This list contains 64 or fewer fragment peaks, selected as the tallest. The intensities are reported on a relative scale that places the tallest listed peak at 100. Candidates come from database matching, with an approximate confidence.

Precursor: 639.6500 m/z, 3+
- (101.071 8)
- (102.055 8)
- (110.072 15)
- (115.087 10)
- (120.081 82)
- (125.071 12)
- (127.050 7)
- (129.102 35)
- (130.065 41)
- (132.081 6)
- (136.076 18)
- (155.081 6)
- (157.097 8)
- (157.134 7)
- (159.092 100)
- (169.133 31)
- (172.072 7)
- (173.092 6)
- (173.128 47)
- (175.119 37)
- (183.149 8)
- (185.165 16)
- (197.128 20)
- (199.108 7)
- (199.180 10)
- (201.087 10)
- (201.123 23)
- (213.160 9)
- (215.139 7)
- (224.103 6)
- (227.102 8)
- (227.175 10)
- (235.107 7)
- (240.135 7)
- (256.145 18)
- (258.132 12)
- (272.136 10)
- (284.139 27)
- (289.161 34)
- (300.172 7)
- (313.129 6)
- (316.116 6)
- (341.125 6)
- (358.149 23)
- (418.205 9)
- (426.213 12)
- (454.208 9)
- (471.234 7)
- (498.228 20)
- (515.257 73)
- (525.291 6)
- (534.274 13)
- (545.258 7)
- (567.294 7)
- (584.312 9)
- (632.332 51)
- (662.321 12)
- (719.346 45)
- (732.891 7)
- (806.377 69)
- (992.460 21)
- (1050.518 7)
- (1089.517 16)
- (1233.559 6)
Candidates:
#1 GNWLLVGSPWSGFPENR isolated at M+1 (prob. 0.90)
PTMs: none; Calculated mass: 1914.9377 Da; Explained intensity: 65%; Backbone bonds with an ion: 14 of 16; From protein: Integrin alpha-2 (ITGA2, P17301); Residues: 60-76
Fragment ions:
* 102.055 = imm. E
* 120.081 = imm. F
* 129.102 = int VG-CO
* 157.097 = int VG
* 159.092 = imm. W
* 172.072 = b2
* 175.119 = y1
* 185.165 = int LV-CO
* 199.108 = int PE-CO
* 199.180 = int LL-CO
* 213.160 = int LV
* 227.102 = int PE
* 227.175 = int LL
* 256.145 = int PW-CO
* 258.132 = y4²⁺
* 272.136 = y2-NH3
* 284.139 = int PW
* 289.161 = y2
* 300.172 = int WL
* 341.125 = b3-NH3
* 358.149 = b3
* 418.205 = y3
* 454.208 = b4-NH3
* 471.234 = b4
* 498.228 = y4-NH3
* 515.257 = y4
* 545.258 = y9²⁺
* 567.294 = b5-NH3
* 584.312 = b5
* 662.321 = y5
* 719.346 = y6
* 806.377 = y7
* 992.460 = y8
* 1089.517 = y9
* 1233.559 = y11

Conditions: The analysed material came from Homo sapiens. Experimental condition: material: primary fibroblasts; treatment: untreated control; extract: cytoplasmic fraction; method: LC-MS/MS data-dependent, Q Exactive, label-free. Protease used: trypsin. The method of fragmentation was HCD.